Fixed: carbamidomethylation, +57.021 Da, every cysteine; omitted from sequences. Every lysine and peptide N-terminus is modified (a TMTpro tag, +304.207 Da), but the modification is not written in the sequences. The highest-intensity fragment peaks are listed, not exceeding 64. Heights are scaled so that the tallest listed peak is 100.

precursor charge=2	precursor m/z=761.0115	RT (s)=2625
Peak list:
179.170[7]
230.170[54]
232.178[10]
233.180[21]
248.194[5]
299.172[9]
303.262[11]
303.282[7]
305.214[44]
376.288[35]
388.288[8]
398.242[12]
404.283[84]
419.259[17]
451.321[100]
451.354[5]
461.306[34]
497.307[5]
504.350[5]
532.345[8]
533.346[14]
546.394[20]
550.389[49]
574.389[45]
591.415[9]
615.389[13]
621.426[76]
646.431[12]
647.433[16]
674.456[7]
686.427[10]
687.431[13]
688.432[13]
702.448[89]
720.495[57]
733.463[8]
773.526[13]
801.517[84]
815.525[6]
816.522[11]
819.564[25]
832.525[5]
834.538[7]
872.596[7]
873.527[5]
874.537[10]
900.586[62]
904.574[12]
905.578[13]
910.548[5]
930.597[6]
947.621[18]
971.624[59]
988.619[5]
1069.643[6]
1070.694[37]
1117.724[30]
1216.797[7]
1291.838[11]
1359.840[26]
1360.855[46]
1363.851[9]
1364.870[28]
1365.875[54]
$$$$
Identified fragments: 451.32 y1 | 550.39 y2 | 621.43 y3 | 720.50 y4 | 819.56 y5 | 947.62 y6 | 1117.72 y8 | 404.28 b1 | 461.31 b2 | 574.39 b3 | 702.45 b4 | 801.52 b5 | 900.59 b6 | 971.62 b7 | 1070.69 b8 | 930.60 y6-NH3 | 376.29 a1 | 546.39 a3 | 674.46 a4 | 773.53 a5 | 872.60 a6 | 299.17 internal GLQ | 398.24 internal GLQV | 305.21 whole tag
Call: VGLQVVAVK [0.90]
Mods: only the fixed ones
Elemental formula: C58[13C]14H127N13[15N]4O17
Precursor error: +9.0 ppm
Bonds covered: 8 of 8
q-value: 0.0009
Source protein: 60 kDa heat shock protein, mitochondrial (HSPD1, P10809)
Protein positions: 293-301
Species: Homo sapiens
Observed mass: 1520.008 Da
Residues the ladder does not order: none

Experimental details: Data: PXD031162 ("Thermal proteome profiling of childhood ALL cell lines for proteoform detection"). This one is from Homo sapiens. Sample details: material: cells; health: childhood B cell precursor acute lymphoblastic leukemia; extract: soluble protein after heat treatment; fraction: 56. Enzyme used for proteolysis: trypsin. Acquired on Q Exactive HF with HCD.